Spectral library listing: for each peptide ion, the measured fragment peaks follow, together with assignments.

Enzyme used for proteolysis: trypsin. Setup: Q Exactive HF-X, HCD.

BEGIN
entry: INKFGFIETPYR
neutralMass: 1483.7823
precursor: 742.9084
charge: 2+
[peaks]
120.083  68 "imm. F" / 129.104  759 / 143.084  48 / 175.122  192 "y(1)" / 183.115  104 / 186.090  85 /
187.146  84 / 200.142  84 "a(2)" / 201.090  50 / 211.111  121 "b(2)-NH3" / 226.122  222 / 228.137  746 "b(2)" /
238.123  62 / 243.149  236 "internal-NK" / 256.133  179 / 257.129  81 / 288.207  51 / 299.176  434 /
309.185  57 / 325.191  142 / 330.134  50 / 338.222  56 "b(3)-H2O" / 339.208  108 "b(3)-NH3" / 342.219  49 /
353.186  62 / 356.234  137 "b(3)" / 359.244  123 / 370.214  83 / 386.171  64 / 390.218  55 "internal-NKF" /
401.176  52 / 406.235  104 / 418.215  117 "y(3)-NH3" / 430.283  132 / 435.242  152 "y(3)" / 485.297  94 "b(4)-H2O" /
486.277  79 "b(4)-NH3" / 499.259  56 / 503.304  299 "b(4)" / 536.290  241 "y(4)" / 559.327  146 / 629.344  453 "y(10)++" /
665.334  224 "y(5)" / 686.366  189 "y(11)++" / 687.387  358 / 691.850  94 / 707.402  66 "b(6)" / 725.384  50 /
733.900  50 "p-H2O++" / 734.396  211 "p-NH3++" / 734.907  70 / 778.420  276 "y(6)" / 786.458  334 / 820.454  164 /
857.496  375 / 925.491  183 "y(7)" / 941.596  118 / 982.513  999 "y(8)" / 986.538  428 / 1097.561  194 /
1115.583  455 / 1129.582  937 "y(9)" / 1186.623  263 / 1257.670  354 "y(10)"
END
Estimated probability: 0.99